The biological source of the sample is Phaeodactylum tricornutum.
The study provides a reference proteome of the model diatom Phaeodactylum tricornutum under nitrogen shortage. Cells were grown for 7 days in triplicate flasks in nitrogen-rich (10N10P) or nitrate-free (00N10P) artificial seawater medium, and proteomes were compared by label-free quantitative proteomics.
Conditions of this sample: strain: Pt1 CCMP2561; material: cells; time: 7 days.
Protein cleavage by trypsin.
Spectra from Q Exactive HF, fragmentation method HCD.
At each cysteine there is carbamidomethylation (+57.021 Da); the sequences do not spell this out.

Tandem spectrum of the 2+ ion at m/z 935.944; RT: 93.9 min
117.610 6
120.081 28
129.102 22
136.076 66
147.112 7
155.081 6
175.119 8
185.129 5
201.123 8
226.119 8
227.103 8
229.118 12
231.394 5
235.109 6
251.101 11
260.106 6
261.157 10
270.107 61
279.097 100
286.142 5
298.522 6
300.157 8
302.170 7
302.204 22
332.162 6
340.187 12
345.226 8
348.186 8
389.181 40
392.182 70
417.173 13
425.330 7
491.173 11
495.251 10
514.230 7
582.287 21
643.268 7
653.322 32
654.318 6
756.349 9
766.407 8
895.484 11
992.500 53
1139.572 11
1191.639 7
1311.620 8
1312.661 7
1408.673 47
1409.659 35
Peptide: YDLAPGDFPEIASFSNK
ID confidence: high, 99%
Bond coverage: 13 of 16
Explained peaks: 279.097 -> b2, 392.182 -> b3, 136.076 -> imm(Y), 270.107 -> internal PGD, 992.500 -> y9, 1408.673 -> y13, 653.322 -> y6, 120.081 -> imm(F), 129.102 -> y1-18, 582.287 -> y5, 417.173 -> internal PGDF, 340.187 -> internal PEI, 229.118 -> internal DL, 1139.572 -> y10, 251.101 -> a2, 495.251 -> y4, 261.157 -> y2, 1311.620 -> y12, 766.407 -> y7, 201.123 -> internal DL-28, 226.119 -> internal APG, 227.103 -> internal PE, 300.157 -> internal DLA, 348.186 -> y3, 514.230 -> internal PGDFP, 643.268 -> internal PGDFPE, 147.112 -> y1, 155.081 -> internal PG, 235.109 -> internal SF, 185.129 -> internal LA